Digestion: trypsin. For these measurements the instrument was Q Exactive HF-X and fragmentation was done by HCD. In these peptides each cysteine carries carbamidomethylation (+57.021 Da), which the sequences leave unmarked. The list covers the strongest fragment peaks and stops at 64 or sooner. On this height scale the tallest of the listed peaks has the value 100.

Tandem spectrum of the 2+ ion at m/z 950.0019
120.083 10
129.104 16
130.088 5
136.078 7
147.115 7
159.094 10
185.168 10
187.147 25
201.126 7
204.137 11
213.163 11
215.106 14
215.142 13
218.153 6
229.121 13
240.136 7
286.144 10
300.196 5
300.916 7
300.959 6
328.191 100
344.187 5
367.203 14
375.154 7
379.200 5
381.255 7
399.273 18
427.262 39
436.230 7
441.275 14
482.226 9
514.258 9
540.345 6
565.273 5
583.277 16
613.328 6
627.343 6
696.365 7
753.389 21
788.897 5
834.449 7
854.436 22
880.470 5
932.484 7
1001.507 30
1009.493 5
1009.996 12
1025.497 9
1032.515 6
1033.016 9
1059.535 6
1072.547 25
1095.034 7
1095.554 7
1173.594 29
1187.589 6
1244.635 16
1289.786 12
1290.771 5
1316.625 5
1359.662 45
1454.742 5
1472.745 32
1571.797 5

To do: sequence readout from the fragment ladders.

The precursor's neutral mass is 1897.989 Da, given m/z 950.0019 and charge 2+.

The y-ion series, read from the C-terminus, with a start of 19.018 (water plus a proton):
y1 147.115: +128.097 = K
y2 204.137: +57.022 = G
y3 367.203: +163.066 = Y
y4 482.226: +115.023 = D
y5 583.277: +101.051 = T
y6 696.365: +113.088 = L/I
y7 753.389: +57.024 = G
y8 854.436: +101.047 = T
y9 1001.507: +147.071 = F
y10 1072.547: +71.040 = A
y11 1173.594: +101.047 = T
y12 1244.635: +71.041 = A
y13 1359.662: +115.027 = D
y14 1472.745: +113.083 = L/I
Subtracting the last y ion from MH+: 426.25 = an unresolved gap

The b series goes from the N-terminus, and its starting value is a proton (1.007):
b2 215.106: +214.099 = a gap consistent with D + V
b3 328.191: +113.085 = L/I
b4 427.262: +99.071 = V
b5 540.345: +113.083 = L/I

Combined: (214.099 Da)LVLDATAFTGLTDYGK. These steps give only the mass of each gap. I and L are not distinguished.

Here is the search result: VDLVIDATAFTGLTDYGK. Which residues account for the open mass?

Gap 214.099 -> VD (214.095)
Its calculated mass is 1897.967 Da, and the precursor gives 1897.989.

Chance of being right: 99%
Annotated peaks:
| m/z | ion |
|---|---|
| 147.12 | y1 |
| 204.14 | y2 |
| 367.20 | y3 |
| 482.23 | y4 |
| 583.28 | y5 |
| 696.37 | y6 |
| 753.39 | y7 |
| 854.44 | y8 |
| 1001.51 | y9 |
| 1072.55 | y10 |
| 1173.59 | y11 |
| 1244.64 | y12 |
| 1359.66 | y13 |
| 1472.75 | y14 |
| 215.11 | b2 |
| 328.19 | b3 |
| 427.26 | b4 |
| 540.35 | b5 |
| 129.10 | y1-H2O |
| 130.09 | y1-NH3 |
| 565.27 | y5-H2O |
| 1454.74 | y14-H2O |
| 834.45 | y16-NH3 2+ |
| 300.20 | a3 |
| 185.17 | int(LV-CO) |
| 187.15 | int(LT-CO) |
| 201.13 | int(DL-CO) |
| 213.16 | int(LV) |
| 215.14 | int(LT) |
| 229.12 | int(DL) |
| 441.28 | int(DLVI) |
| 120.08 | Imm-F |
| 136.08 | Imm-Y |